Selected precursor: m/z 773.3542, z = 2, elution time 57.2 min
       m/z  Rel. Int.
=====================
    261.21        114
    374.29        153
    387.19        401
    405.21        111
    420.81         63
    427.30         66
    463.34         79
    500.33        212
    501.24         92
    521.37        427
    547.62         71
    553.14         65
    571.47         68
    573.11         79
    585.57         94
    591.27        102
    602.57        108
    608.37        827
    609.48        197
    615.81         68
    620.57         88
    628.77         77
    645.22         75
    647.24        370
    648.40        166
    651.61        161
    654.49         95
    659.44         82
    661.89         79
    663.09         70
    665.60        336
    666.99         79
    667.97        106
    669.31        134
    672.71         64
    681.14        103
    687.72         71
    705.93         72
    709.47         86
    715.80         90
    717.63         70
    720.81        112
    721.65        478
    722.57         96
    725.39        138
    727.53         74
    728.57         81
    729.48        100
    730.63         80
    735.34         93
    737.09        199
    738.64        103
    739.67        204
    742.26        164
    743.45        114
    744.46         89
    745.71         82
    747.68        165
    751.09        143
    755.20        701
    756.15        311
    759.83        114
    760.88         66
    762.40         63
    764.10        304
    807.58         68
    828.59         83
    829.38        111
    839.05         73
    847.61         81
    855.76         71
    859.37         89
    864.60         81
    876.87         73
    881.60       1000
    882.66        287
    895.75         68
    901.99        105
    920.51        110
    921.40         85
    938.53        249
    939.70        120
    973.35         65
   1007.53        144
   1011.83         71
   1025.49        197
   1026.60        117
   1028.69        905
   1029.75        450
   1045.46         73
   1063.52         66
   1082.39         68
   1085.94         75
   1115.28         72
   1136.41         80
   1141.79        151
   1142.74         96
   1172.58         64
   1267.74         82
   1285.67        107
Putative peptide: EDC(+57.02)LFC(+57.02)LSFLNK
Conf.: firm
Other candidates: none close
Mods: carbamidomethylation on C3 and carbamidomethylation on C6; Theoretical neutral mass: 1544.7003 Da; Error: -4.2 ppm; Protein match: Replication initiation control protein YabA (yabA, P37542); Protein positions: 107-118
Annotated peaks: y2 261.21 | y3 374.29 | b3-18 387.19 | b3 405.21 | b4-18 500.33 | b4-18 M+1 501.24 | y4 521.37 | y9^2 571.47 | y5 608.37 | y5 M+1 609.48 | b5-18 647.24 | b5-18 M+1 648.40 | y10^2 651.61 | b5 665.60 | y6 721.65 | y6 M+1 722.57 | prec-18^2 764.10 | b6-18 807.58 | y7-17 864.60 | y7 881.60 | y7 M+1 882.66 | b7-18 920.51 | b7 938.53 | b7 M+1 939.70 | b8-18 1007.53 | b8 1025.49 | b8 M+1 1026.60 | y8 1028.69 | y8 M+1 1029.75 | y9 1141.79 | y9 M+1 1142.74 | b9 1172.58 | b10-18 1267.74 | b10 1285.67

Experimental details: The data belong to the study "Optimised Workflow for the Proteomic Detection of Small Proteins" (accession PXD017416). The analysed material came from Bacillus subtilis subsp. subtilis str. 168. Sample details: strain: 168 trp+; material: cells (intracellular proteins); extract: Lys-C digest; method: LTQ Orbitrap Elite, CID. MS/MS fragmentation: CID. The fragment scans are low resolution (about ±0.5 m/z).